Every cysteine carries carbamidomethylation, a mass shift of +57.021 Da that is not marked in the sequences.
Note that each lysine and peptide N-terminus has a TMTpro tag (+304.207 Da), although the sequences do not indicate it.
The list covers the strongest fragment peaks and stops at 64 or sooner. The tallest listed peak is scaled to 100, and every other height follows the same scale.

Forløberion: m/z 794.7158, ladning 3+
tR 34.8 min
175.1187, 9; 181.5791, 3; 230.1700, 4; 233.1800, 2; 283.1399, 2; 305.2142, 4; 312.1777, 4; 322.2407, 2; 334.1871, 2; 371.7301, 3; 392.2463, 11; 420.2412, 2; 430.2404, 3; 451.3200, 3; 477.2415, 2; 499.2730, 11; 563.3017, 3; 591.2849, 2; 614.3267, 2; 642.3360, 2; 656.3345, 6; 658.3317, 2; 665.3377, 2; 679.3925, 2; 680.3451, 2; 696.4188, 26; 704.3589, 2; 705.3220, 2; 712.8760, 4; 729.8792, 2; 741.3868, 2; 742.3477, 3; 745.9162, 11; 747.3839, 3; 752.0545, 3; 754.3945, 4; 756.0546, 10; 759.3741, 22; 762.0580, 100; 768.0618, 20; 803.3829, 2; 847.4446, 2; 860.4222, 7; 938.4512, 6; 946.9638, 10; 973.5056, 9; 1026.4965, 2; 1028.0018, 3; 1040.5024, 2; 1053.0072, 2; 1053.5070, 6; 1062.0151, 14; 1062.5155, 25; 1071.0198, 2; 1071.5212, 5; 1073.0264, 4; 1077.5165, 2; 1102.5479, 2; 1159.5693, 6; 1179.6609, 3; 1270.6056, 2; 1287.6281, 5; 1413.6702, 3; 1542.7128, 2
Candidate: SPPREGS[Phospho]QGELTPANSQSR, 99%
Formula: C88[13C]7H158N29[15N]2O38P | Theoretical neutral mass: 2381.1297 Da | Intensity explained: 55% | Neutral mass: 2381.126 Da | Order not shown by the fragments: P2-R4, E5-S7, P13-A14, S16-S18
Peak annotations:
175.1187, 9 (y1); 181.5791, 3 (?); 230.1700, 4 (?); 233.1800, 2 (?); 283.1399, 2 (PAN internal); 305.2142, 4 (cleaved tag); 312.1777, 4 (?); 322.2407, 2 (?); 334.1871, 2 (?); 371.7301, 3 (b4(2+)); 392.2463, 11 (b1); 420.2412, 2 (?); 430.2404, 3 (?); 451.3200, 3 (?); 477.2415, 2 (y4); 499.2730, 11 (b7-H3PO4(2+)); 563.3017, 3 (b8-H3PO4(2+)); 591.2849, 2 (y5); 614.3267, 2 (?); 642.3360, 2 (?); 656.3345, 6 (b10-H3PO4(2+)); 658.3317, 2 (?); 665.3377, 2 (?); 679.3925, 2 (?); 680.3451, 2 (?); 696.4188, 26 (?); 704.3589, 2 (?); 705.3220, 2 (b10(2+)); 712.8760, 4 (b11-H3PO4(2+)); 729.8792, 2 (?); 741.3868, 2 (?); 742.3477, 3 (y7-NH3); 745.9162, 11 (?); 747.3839, 3 (?); 752.0545, 3 (?); 754.3945, 4 (?); 756.0546, 10 (?); 759.3741, 22 (y7); 762.0580, 100 (p-H3PO4(3+)); 768.0618, 20 (?); 803.3829, 2 (b12-H2O(2+)); 847.4446, 2 (b14-H3PO4(2+)); 860.4222, 7 (y8); 938.4512, 6 (?); 946.9638, 10 (y18-H3PO4(2+)); 973.5056, 9 (y9); 1026.4965, 2 (?); 1028.0018, 3 (?); 1040.5024, 2 (?); 1053.0072, 2 (?); 1053.5070, 6 (?); 1062.0151, 14 (?); 1062.5155, 25 (?); 1071.0198, 2 (?); 1071.5212, 5 (?); 1073.0264, 4 (?); 1077.5165, 2 (?); 1102.5479, 2 (y10); 1159.5693, 6 (y11); 1179.6609, 3 (?); 1270.6056, 2 (y12-NH3); 1287.6281, 5 (y12); 1413.6702, 3 (y14-H3PO4); 1542.7128, 2 (y15-H3PO4)

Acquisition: The sample material stems from Mus musculus. The study asks how the Parkinson's disease-linked LRRK2 G2019S variant, and a kinase-dead D1994A mutant, change LRRK2 substrate phosphorylation in mouse bone marrow-derived macrophages after lysosomal damage. Wild-type and mutant macrophages, untreated or treated with LLOMe, were compared by TMTpro 16-plex proteomics and phosphoproteomics with four replicates per condition. Experimental condition: material: bone marrow-derived macrophages. Protease: trypsin. Which instrument and fragmentation? Orbitrap Eclipse and HCD.